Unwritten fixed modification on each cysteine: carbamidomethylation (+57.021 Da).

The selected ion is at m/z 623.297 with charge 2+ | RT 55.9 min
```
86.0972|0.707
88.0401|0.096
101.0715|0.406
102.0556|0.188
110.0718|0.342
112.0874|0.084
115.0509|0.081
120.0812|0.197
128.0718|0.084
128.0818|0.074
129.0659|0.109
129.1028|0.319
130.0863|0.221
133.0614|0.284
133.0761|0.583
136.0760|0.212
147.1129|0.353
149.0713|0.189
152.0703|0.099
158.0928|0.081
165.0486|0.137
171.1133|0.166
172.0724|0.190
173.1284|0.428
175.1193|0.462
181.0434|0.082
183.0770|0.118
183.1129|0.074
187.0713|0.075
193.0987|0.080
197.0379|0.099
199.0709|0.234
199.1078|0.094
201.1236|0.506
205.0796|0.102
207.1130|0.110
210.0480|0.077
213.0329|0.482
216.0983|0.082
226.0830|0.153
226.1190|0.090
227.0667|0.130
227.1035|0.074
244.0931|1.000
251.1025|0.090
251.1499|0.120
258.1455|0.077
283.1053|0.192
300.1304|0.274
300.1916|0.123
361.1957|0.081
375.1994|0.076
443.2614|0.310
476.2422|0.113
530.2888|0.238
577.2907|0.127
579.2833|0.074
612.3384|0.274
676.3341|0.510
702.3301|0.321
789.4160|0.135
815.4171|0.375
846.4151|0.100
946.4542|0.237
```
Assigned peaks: [(175.1193, "y1"), (530.2888, "y4"), (702.3301, "y6"), (815.4171, "y7"), (946.4542, "y8"), (172.0724, "b2"), (300.1304, "b3"), (158.0928, "y1-NH3"), (283.1053, "b3-NH3"), (244.0931, "internal GN[Deamidated]A"), (86.0972, "L/I immonium"), (101.0715, "Q immonium"), (110.0718, "H immonium"), (112.0874, "R-NH3 immonium"), (120.0812, "F immonium")]
Call: GNQMLGN[Deamidated]AHFR
Conf.: 98%
Alternatives: n/a
Mods: deamidation on N7
Formula: C52H80N18O16S
Intensity explained: 38%
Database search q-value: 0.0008
Order not shown by the fragments: G1-N2, G6-N7, A8-F10

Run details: Species listed for the study: Caenorhabditis elegans and Homo sapiens. Protease for the digest: trypsin. Instrument: Q Exactive HF (fragmentation by HCD).